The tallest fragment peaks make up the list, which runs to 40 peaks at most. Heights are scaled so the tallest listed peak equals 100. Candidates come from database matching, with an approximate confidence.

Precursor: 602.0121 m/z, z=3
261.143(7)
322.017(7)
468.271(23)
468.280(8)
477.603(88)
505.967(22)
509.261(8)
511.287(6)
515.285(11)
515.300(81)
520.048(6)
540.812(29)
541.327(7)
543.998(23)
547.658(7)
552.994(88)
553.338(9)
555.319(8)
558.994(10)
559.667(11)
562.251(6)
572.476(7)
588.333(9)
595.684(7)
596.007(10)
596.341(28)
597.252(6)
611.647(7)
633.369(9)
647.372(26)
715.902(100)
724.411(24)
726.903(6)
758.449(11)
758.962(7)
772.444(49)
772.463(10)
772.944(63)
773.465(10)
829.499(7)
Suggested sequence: PVRKQDTQRALHLLE
Chance of being right: 90%
Monoisotopic mass: 1803.0115 Da
Cleavages seen: 5 of 14
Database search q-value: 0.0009
Protein match: Disks large homolog 1 (Dlg1, Q811D0)
Organism: Mus musculus
Precursor neutral mass: 1803.014 Da
Order not fixed by the main ion series: P1-D6, T7-R9, A10-L11, L14-E15
Identified fragments: y2 261.143 | y4 511.287 | y9++ 540.812 | b6 724.411 | b9++ 555.319 | b11++ 647.372 | b12++ 715.902 | b13++ 772.444 | parent-H2O+++ 596.007 | parent-NH3+++ 596.341 | b13++ M+1 772.944

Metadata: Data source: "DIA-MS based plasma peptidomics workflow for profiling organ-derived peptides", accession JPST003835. The biological source of the sample is Mus musculus. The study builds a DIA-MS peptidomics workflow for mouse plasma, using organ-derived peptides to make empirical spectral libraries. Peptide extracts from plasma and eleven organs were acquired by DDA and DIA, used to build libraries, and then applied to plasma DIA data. Sample details: material: kidney; extract: endogenous peptide extract. Peptides analyzed as is, no protease digest. Measured on timsTOF HT.